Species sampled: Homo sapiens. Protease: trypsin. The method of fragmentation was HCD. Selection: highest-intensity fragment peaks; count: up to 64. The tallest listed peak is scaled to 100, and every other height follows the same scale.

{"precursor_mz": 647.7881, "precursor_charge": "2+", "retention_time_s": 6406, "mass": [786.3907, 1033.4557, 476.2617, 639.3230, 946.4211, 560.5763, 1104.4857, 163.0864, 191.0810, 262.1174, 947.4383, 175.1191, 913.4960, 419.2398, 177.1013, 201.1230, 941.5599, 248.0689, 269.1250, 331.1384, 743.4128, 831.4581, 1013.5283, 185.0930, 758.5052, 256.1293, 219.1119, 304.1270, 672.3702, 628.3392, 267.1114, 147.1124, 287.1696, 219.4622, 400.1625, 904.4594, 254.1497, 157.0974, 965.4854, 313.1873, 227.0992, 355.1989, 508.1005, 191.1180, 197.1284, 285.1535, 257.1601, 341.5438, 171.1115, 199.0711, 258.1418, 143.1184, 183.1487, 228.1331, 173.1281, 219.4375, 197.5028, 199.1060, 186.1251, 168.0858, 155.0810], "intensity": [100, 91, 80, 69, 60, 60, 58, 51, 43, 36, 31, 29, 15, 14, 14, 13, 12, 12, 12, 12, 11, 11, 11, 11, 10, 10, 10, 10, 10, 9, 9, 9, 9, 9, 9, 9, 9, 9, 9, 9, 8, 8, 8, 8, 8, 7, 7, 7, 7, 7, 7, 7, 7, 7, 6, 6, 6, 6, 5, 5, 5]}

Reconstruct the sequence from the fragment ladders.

Precursor neutral mass is 1293.562 Da (m/z 647.7881, charge state 2+).

The y series is read from the C-terminus and starts from water plus a proton (19.018):
y1 175.1191: +156.1013 = R
y3 419.2398: +244.1207 = a gap (could be F + P, or L/I + M, in either order)
y4 476.2617: +57.0219 = G
y5 639.3230: +163.0613 = Y
y6 786.3907: +147.0677 = F
y7 946.4211: +160.0304 = C(+57.02)
y8 1033.4557: +87.0346 = S
y9 1104.4857: +71.0300 = A
Remainder from the last y ion to MH+: 190.08 = F with the terminal +43.01

For the b series, read from the N-terminus and start from a proton (1.007):
b1 191.0810: +190.0737 = F with the terminal +43.01
b2 262.1174: +71.0364 = A

Combined: (+43.01)-FASC(+57.02)FYG<244.1207>R. These steps give only the mass of each gap.

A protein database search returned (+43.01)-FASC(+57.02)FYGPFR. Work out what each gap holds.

PF weighs 244.121, for the gap of 244.1207.
Total: 1293.560 Da calculated, 1293.562 Da from the precursor.

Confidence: 99%
Peak labels: {"175.1191": "y_1", "419.2398": "y_3", "476.2617": "y_4", "639.3230": "y_5", "786.3907": "y_6", "946.4211": "y_7", "1033.4557": "y_8", "1104.4857": "y_9", "191.0810": "b_1", "262.1174": "b_2", "331.1384": "b_3-H2O", "163.0864": "a_1", "155.0810": "int(GP)", "248.0689": "int(SC(+57.02))"}